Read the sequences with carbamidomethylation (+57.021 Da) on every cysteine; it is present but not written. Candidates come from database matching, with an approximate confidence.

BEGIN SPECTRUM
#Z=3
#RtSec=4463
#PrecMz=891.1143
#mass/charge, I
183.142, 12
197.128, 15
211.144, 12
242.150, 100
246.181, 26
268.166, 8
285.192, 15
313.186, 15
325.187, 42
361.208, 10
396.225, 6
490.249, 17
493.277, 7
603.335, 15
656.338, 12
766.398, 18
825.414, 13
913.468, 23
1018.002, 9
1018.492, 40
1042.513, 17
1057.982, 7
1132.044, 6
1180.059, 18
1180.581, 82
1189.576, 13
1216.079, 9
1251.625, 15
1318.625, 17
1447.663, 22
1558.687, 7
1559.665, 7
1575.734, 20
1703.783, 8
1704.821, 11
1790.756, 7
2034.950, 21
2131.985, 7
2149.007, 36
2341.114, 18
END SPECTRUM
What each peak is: b3+ 242.150, PLN internal 325.187, y17+ 2149.007, y2+ 246.181, y7+ 913.468, y11+ 1447.663, y16+ 2034.950, y12+ 1575.734, y19-H2O+ 2341.114, y6+ 766.398, y8+ 1042.513, y10+ 1318.625, y4+ 490.249, y5+ 603.335, b4+ 313.186, a4+ 285.192, y9+ 1189.576, PLNPAY internal 656.338, PL internal 211.144, y3+ 361.208, PLNPA internal 493.277, y17-NH3+ 2131.985, y12-NH3+ 1558.687, APLN internal 396.225
Peptide call: GIAAPLNPAYKQEEFEFYIEDVK
Posterior probability: 99%
Chemical formula: C125H183N27O38; Error: -0.2 ppm; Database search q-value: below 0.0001; Protein: Peroxisomal-coenzyme A synthetase (SMACR_05543, A0A8S9A068); Position in protein: 80-102; Stretches of unproven order: G1-A3, P5-L6, P8-K11, V22-K23

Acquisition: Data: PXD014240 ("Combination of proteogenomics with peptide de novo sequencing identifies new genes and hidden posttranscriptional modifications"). Sample source (organism): Sordaria macrospora. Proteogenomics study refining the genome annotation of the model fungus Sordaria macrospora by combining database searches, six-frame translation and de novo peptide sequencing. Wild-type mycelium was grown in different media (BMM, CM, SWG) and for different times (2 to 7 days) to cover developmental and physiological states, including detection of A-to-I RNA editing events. Experimental condition: strain: R19027 (wild type); genotype: wild type; genome: PRJNA391581; material: mycelium; time: 7 days; medium: BMM liquid medium; method: trypsin digestion, pH 8. For digestion, trypsin was used.